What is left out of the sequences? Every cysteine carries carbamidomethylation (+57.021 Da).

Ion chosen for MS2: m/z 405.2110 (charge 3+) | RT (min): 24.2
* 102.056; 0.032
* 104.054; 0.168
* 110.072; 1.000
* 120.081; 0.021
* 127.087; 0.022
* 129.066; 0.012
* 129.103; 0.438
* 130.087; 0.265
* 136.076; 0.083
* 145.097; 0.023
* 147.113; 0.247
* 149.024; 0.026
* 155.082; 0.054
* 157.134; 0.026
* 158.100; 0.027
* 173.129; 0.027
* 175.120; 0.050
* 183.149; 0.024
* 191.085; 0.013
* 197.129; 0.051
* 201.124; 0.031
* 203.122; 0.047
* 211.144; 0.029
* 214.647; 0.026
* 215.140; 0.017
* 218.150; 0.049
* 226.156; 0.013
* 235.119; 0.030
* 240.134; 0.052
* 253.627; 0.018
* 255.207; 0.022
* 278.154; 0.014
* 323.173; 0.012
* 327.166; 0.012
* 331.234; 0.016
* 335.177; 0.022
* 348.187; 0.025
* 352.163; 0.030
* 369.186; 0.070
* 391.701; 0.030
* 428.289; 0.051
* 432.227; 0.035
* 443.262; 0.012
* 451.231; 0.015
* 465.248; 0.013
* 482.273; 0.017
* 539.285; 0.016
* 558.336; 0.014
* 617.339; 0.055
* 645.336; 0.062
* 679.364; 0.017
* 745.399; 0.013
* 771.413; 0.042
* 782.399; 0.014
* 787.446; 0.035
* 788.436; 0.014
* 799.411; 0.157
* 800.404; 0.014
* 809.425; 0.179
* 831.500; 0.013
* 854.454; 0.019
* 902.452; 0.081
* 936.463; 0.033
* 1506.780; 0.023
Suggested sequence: HPDRIYPGMK
Est. probability: 0.99
Modifications: none
Formula: C54H84N16O14S
Calculated monoisotopic mass: 1212.6074 Da
Error: +3.1 ppm
Share of listed intensity explained: 64%
Backbone bonds with an ion: 6 of 9
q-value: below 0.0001
Neutral mass: 1212.611 Da
Order not shown by the fragments: H1-P2, D3-R4, I5-Y6
Peaks accounted for: 147.113 (y1+), 278.154 (y2+), 335.177 (y3+), 432.227 (y4+), 235.119 (b2+), 253.627 (b4++), 782.399 (b6+), 391.701 (b6++), 936.463 (b8+), 129.103 (y1-H2O+), 130.087 (y1-NH3+), 127.087 (internal-PG-CO), 155.082 (internal-PG), 369.186 (internal-PDR), 482.273 (internal-PDRI), 645.336 (internal-PDRIY), 104.054 (imm. M), 110.072 (imm. H), 136.076 (imm. Y)

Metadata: The sample: material: cell pellet. Protease: trypsin. Instrument used: Q Exactive.